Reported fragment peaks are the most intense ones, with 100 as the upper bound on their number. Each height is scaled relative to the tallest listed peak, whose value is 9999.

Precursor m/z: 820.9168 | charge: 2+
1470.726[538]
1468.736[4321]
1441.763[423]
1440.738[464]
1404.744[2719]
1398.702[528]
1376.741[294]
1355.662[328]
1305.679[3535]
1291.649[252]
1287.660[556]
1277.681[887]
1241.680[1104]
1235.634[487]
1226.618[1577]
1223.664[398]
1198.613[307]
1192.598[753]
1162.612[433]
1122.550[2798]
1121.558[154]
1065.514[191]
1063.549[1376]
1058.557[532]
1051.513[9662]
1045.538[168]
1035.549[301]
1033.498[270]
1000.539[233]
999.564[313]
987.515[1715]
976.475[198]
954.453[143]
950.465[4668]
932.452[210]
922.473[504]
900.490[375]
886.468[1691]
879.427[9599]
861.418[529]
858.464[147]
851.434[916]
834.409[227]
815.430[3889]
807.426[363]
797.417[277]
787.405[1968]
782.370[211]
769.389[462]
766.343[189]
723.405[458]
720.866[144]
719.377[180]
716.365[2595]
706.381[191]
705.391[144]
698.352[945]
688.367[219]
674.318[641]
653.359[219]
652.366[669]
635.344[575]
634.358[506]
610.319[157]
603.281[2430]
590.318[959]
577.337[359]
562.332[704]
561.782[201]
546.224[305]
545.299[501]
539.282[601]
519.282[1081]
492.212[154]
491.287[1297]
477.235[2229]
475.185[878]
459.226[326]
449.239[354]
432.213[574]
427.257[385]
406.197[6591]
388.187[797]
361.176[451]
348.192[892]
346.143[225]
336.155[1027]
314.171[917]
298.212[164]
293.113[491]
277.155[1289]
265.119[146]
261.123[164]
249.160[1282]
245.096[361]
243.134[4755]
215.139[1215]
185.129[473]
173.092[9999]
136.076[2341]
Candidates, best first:
#1 LEYIAPM(+15.99)TEKLYPG	high, 99%
Chemical formula: C76H117N15O23S; Precursor mass error: +1.4 ppm; Explained intensity: 64%; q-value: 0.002; Organism: Homo sapiens; Precursor neutral mass: 1639.819 Da
Marked peaks: y2 173.092; y3 336.155; y4 449.239; y5 577.337; y6 706.381; y7 807.426; y8 954.453; y9 1051.513; y10 1122.550; y10++ 561.782; y11 1235.634; y12 1398.702; b2 243.134; b3 406.197; b4 519.282; b5 590.318; b7 834.409; b10 1192.598; b11 1305.679; b12 1468.736; y6-H2O 688.367; y9-CH4SO 987.515; y9-H2O 1033.498; y10-CH4SO 1058.557; b3-H2O 388.187; b11-CH4SO 1241.680; b11-H2O 1287.660; b12-CH4SO 1404.744; a2 215.139; a4 491.287; a11 1277.681; a12 1440.738; internal-IA 185.129; internal-PM(+15.99) 245.096; internal-YI-CO 249.160; internal-YP 261.123; internal-EY-CO 265.119; internal-YI 277.155; internal-EY 293.113; internal-PM(+15.99)T 346.143; internal-YIA 348.192; internal-PM(+15.99)TE 475.185; internal-EYIA 477.235; internal-PM(+15.99)TEK 603.281; internal-PM(+15.99)TEKL 716.365; imm(Y) 136.076

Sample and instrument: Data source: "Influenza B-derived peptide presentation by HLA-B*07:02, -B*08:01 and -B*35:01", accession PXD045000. Organism: Homo sapiens. Experimental condition: strain: C1R.B*07:02; material: B-lymphoblastoid cells; genotype: transfected with HLA-B*07:02; treatment: uninfected; extract: HLA class I peptides immunopurified with W6/32 antibody; fraction: pool 4. The peptides went into the measurement without being digested by a protease. The instrument used was Q Exactive.